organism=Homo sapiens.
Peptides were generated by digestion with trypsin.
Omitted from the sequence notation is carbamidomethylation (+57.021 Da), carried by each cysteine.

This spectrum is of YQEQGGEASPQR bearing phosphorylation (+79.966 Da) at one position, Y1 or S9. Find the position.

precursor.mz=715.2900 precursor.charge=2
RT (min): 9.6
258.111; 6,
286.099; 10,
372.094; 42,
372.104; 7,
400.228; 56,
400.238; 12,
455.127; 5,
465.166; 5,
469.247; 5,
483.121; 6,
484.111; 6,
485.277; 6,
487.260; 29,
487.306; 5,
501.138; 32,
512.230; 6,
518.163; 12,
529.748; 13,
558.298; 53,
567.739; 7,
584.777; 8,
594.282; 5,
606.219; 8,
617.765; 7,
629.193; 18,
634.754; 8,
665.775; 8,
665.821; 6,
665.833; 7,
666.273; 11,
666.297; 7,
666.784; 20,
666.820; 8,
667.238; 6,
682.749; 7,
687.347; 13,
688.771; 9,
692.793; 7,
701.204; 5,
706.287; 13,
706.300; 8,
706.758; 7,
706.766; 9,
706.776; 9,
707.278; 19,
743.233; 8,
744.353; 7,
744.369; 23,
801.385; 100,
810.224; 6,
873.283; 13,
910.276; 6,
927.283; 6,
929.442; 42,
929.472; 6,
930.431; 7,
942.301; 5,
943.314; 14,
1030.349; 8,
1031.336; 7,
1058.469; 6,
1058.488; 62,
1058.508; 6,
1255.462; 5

Checked against y5 at 558.298, y8 at 801.385 and y10 at 1058.488: Y1 fits, no fit for S9. The location is Y1: Y[+79.9663]QEQGGEASPQR.

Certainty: 99%
Fragment ions:
m/z 372.094: b2
m/z 400.228: y3
m/z 469.247: y4-H2O
m/z 483.121: b3-H2O
m/z 484.111: b3-NH3
m/z 487.260: y4
m/z 501.138: b3
m/z 529.748: y10(2+)
m/z 558.298: y5
m/z 584.777: y11-H2O(2+)
m/z 629.193: b4
m/z 666.297: p-H3PO4(2+)
m/z 687.347: y6
m/z 706.287: p-H2O(2+)
m/z 706.776: p-NH3(2+)
m/z 743.233: b6
m/z 744.369: y7
m/z 801.385: y8
m/z 929.442: y9
m/z 943.314: b8
m/z 1030.349: b9
m/z 1058.488: y10
m/z 1255.462: b11